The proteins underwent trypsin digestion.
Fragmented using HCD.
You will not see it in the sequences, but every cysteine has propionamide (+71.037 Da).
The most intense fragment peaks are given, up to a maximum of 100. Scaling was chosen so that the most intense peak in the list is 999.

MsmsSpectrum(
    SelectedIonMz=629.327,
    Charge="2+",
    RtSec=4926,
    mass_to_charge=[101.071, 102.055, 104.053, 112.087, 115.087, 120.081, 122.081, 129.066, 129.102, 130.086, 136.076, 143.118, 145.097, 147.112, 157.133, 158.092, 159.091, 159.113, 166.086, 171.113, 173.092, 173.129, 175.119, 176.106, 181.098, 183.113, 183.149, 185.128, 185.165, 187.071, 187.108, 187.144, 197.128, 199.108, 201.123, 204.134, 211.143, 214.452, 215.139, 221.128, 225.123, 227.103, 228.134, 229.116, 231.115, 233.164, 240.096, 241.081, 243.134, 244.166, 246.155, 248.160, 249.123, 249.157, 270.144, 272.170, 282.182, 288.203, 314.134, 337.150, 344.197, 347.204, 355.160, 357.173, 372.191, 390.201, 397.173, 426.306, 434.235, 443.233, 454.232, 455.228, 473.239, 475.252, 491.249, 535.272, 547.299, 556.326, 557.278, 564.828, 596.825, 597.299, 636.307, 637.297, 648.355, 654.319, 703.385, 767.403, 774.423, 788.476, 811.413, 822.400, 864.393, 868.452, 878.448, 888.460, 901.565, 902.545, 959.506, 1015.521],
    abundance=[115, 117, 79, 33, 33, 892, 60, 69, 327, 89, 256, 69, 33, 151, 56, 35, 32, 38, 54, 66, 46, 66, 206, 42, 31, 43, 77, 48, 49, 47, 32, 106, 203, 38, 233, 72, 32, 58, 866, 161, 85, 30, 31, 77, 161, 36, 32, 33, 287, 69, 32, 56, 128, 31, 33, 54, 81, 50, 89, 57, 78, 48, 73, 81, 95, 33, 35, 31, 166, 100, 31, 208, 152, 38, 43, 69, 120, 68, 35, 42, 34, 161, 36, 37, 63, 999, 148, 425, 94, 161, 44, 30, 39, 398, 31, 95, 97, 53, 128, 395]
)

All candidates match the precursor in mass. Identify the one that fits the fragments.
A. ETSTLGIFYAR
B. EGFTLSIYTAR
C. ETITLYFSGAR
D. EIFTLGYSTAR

Option D. For the b and y ions, the match counts are 2 for A, 4 for B, 3 for C and 12 for D.

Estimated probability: 0.99
Assignments:
m/z 654.319: y6
m/z 120.081: F immonium
m/z 215.139: a2
m/z 767.403: y7
m/z 868.452: y8
m/z 1015.521: y9
m/z 243.134: b2
m/z 136.076: Y immonium
m/z 175.119: y1
m/z 434.235: y4
m/z 597.299: y5
m/z 221.128: internal-FT-CO
m/z 473.239: b4-H2O
m/z 249.123: internal-FT
m/z 102.055: a1
m/z 372.191: b3-H2O
m/z 225.123: b2-H2O
m/z 143.118: internal-LG-CO
m/z 171.113: internal-LG
m/z 347.204: y3
m/z 173.092: internal-TA
m/z 491.249: b4
m/z 637.297: y6-NH3
m/z 636.307: y6-H2O
m/z 158.092: y1-NH3
m/z 390.201: b3
m/z 112.087: R-NH3 immonium
m/z 145.097: internal-TA-CO
m/z 246.155: y2
Looks chimeric with: LSVANAFIGNPR/2 at m/z 629.85, with b2 201.123, y2 272.170, y4 443.233, y6 703.385, y7 774.423, y9 959.506